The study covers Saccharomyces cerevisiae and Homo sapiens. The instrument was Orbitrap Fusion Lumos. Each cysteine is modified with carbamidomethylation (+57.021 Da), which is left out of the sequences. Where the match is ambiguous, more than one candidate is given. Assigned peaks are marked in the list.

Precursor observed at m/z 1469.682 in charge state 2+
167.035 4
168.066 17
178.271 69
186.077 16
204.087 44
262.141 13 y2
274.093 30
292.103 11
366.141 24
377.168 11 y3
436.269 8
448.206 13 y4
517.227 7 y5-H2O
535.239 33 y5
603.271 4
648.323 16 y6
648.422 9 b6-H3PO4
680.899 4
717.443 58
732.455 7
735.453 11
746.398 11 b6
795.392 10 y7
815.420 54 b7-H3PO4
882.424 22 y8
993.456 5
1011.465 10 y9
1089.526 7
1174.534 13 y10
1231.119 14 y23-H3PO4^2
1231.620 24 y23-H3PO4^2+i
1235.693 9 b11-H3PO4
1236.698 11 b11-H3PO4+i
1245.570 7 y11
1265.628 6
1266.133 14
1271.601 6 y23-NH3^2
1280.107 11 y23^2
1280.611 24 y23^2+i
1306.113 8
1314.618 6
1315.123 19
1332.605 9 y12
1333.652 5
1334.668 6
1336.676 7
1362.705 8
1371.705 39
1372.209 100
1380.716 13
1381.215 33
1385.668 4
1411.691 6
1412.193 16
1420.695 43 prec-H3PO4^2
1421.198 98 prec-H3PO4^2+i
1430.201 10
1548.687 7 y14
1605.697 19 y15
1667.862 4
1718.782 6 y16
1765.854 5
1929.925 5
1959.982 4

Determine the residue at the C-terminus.
K (lysine).

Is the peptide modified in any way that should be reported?
Yes, it bears phosphorylation on S3 and phosphorylation on S7.

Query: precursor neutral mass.
2937.349 Da, the result of (m/z minus 1.00728) times 2.

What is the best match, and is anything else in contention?
VLS(ph)PLRS(ph)PPLIGSESAYESFLSADDK
Chance of being right: 0.99
Other contenders: none

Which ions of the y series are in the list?
y2, y3, y4, y5, y6, y7, y8, y9, y10, y11, y12, y14, y15, y16 and y23.

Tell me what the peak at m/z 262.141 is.
At m/z 262.141: y2, corresponding to the last 2 residues (DK), charge 1+.

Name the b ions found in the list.
b6.